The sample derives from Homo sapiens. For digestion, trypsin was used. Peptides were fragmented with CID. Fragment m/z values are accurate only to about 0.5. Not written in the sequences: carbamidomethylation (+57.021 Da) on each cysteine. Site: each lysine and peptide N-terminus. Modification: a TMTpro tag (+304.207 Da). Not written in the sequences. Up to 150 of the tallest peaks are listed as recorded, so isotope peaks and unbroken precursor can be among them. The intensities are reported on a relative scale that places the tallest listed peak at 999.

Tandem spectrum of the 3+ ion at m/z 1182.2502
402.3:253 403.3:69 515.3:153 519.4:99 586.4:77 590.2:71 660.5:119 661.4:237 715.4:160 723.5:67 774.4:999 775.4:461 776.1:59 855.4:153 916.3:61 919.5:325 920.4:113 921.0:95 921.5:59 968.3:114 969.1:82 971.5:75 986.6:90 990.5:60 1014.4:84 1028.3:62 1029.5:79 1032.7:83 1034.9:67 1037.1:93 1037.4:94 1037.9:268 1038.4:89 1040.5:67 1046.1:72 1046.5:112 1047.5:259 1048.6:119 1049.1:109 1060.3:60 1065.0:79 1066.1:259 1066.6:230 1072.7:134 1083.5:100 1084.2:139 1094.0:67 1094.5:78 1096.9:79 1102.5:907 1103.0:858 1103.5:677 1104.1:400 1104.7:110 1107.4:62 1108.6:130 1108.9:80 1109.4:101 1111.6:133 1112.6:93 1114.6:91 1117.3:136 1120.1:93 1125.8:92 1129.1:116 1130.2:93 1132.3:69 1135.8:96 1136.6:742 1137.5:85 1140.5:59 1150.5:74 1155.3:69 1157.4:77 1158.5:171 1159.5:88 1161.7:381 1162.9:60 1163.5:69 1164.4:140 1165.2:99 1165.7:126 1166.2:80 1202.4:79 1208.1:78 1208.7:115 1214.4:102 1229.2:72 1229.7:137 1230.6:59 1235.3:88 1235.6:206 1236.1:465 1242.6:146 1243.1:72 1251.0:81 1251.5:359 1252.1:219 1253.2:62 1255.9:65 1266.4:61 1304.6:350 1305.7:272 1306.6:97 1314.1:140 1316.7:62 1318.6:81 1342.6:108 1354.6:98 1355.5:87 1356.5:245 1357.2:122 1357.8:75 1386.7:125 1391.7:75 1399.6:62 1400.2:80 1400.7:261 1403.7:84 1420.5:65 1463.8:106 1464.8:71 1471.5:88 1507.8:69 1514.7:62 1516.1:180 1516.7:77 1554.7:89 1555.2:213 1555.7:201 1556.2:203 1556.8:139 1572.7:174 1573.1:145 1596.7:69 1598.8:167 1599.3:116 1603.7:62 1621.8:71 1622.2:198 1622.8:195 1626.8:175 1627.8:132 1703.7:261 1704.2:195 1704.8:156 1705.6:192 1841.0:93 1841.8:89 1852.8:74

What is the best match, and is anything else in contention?
* TLAALPDQDSFYDVTDALEQQGM[Oxidation]EALVQR (0.99)

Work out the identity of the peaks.
774.4 b5
775.4 b5 isotope
1304.6 y11
919.5 y8
1305.7 y11 isotope
1047.5 y9
402.3 y3
661.4 b4
1626.8 b12
1572.7 b26++
1158.5 y20++ or y10-NH3
715.4 y6
515.3 y4
1229.7 b9
1627.8 b12 isotope
1048.6 y9 isotope
920.4 y8 isotope
1463.8 b11
519.4 b2
921.0 b14++
1841.0 b14
1114.6 b8
986.6 b7
1841.8 b14 isotope
586.4 y5
971.5 b15++
1621.8 b27++
1464.8 b11 isotope
403.3 y3 isotope
1603.7 y14
1316.7 b10
1399.6 y12-H2O
1230.6 b9 isotope

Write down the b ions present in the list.
b2, b4, b5, b7, b8, b9, b10, b11, b12, b14, b15, b26 and b27.

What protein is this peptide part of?
FH1/FH2 domain-containing protein 1 (FHOD1, Q9Y613), residues 284 to 312.

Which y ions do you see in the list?
y3, y4, y5, y6, y8, y9, y11 and y14.